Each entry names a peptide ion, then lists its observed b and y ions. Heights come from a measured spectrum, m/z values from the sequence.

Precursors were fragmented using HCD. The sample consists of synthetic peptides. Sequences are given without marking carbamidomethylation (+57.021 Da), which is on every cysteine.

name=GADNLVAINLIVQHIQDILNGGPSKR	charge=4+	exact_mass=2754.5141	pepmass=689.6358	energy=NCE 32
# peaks
129.066  250 (b2)
175.119  350 (y1)
244.093  250 (b3)
301.174  80 (y6²⁺)
303.214  40 (y2)
358.136  240 (b4)
358.196  120 (y7²⁺)
414.738  100 (y8²⁺)
471.220  440 (b5)
471.280  70 (y9²⁺)
487.299  120 (y4)
544.320  120 (y5)
554.641  40 (y15³⁺)
570.288  140 (b6)
592.336  90 (y16³⁺)
601.342  450 (y6)
641.325  80 (b7)
649.365  50 (y12²⁺)
668.045  290 (y18³⁺)
705.739  290 (y19³⁺)
715.385  549 (y7)
717.894  420 (y13²⁺)
729.418  340 (y20³⁺)
754.409  60 (b8)
762.441  280 (y21³⁺)
781.924  330 (y14²⁺)
828.469  340 (y8)
831.458  999 (y15²⁺)
888.000  829 (y16²⁺)
941.553  150 (y9)
944.542  440 (y17²⁺)
964.534  50 (b18²⁺)
981.536  50 (b10)
1001.563  869 (y18²⁺)
1056.580  150 (y10)
1058.105  250 (y19²⁺)
1093.624  280 (y20²⁺)
1094.620  280 (b11)
1143.158  70 (y21²⁺)
1184.638  160 (y11)
1297.722  110 (y12)
1434.781  60 (y13)
$$$$

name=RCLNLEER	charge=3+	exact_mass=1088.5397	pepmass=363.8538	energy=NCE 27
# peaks
175.119  350 (y1)
215.615  30 (b3²⁺)
272.637  40 (b4²⁺)
273.648  40 (y4²⁺)
304.162  999 (y2)
317.139  889 (b2)
329.179  20 (b5²⁺)
430.223  539 (b3)
433.204  769 (y3)
544.266  839 (b4)
546.288  380 (y4)
657.350  90 (b5)
660.331  130 (y5)
$$$$

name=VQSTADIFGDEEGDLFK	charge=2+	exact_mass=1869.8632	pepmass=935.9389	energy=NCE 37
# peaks
147.113  290 (y1)
228.134  999 (b2)
294.181  418 (y2)
315.166  186 (b3)
407.265  360 (y3)
522.292  93 (y4)
579.314  430 (y5)
708.356  244 (y6)
837.399  209 (y7)
952.426  93 (y8)
1009.447  372 (y9)
1156.516  488 (y10)
1269.600  151 (y11)
1384.627  105 (y12)
1455.664  70 (y13)
1643.744  93 (y15)
$$$$

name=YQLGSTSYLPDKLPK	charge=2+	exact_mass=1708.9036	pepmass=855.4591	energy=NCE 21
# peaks
244.166  999 (y2)
292.129  759 (b2)
405.213  230 (b3)
485.345  250 (y4)
653.356  180 (y12²⁺)
697.424  599 (y6)
709.898  939 (y13²⁺)
773.927  210 (y14²⁺)
810.508  290 (y7)
973.572  260 (y8)
1013.494  210 (b9)
1060.604  280 (y9)
1161.651  270 (y10)
1225.573  270 (b11)
1305.705  470 (y12)
1418.789  410 (y13)
1466.753  659 (b13)
$$$$

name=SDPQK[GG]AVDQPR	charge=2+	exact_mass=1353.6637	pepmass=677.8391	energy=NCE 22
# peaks
272.172  60 (y2)
400.230  70 (y3)
428.178  10 (b4)
515.257  60 (y4)
576.810  999 (y9²⁺)
614.326  50 (y5)
634.323  10 (y10²⁺)
670.315  50 (b5)
685.363  110 (y6)
741.353  30 (b6)
840.421  40 (b7)
927.501  40 (y7)
955.448  50 (b8)
1083.506  40 (b9)
$$$$

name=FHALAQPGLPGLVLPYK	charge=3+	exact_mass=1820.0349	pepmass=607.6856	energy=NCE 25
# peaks
147.113  10 (y1)
285.135  20 (b2)
334.679  40 (b6²⁺)
356.172  20 (b3)
383.206  40 (b7²⁺)
407.229  110 (y3)
411.716  220 (b8²⁺)
443.773  999 (y8²⁺)
468.259  80 (b9²⁺)
469.256  40 (b4)
500.315  20 (y9²⁺)
520.313  40 (y4)
540.293  80 (b5)
577.353  70 (y11²⁺)
619.381  40 (y5)
668.352  310 (b6)
732.465  30 (y6)
789.487  80 (y7)
822.426  320 (b8)
886.540  659 (y8)
935.510  240 (b9)
999.624  10 (y9)
1153.698  20 (y11)
$$$$

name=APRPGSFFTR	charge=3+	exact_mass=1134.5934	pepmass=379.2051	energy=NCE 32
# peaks
169.097  10 (b2)
175.119  320 (y1)
212.121  30 (y3²⁺)
276.167  350 (y2)
325.198  70 (b3)
406.208  110 (y7²⁺)
423.235  729 (y3)
479.272  100 (b5)
484.259  190 (y8²⁺)
532.785  999 (y9²⁺)
566.305  180 (b6)
570.303  140 (y4)
657.336  30 (y5)
713.373  50 (b7)
714.357  80 (y6)
811.410  380 (y7)
$$$$

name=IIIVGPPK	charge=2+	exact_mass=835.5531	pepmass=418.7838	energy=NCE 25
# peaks
227.175  430 (b2)
244.166  10 (y2)
305.700  30 (y6²⁺)
340.259  70 (b3)
341.218  110 (y3)
362.242  20 (y7²⁺)
398.240  260 (y4)
497.308  240 (y5)
610.392  999 (y6)
723.476  130 (y7)
$$$$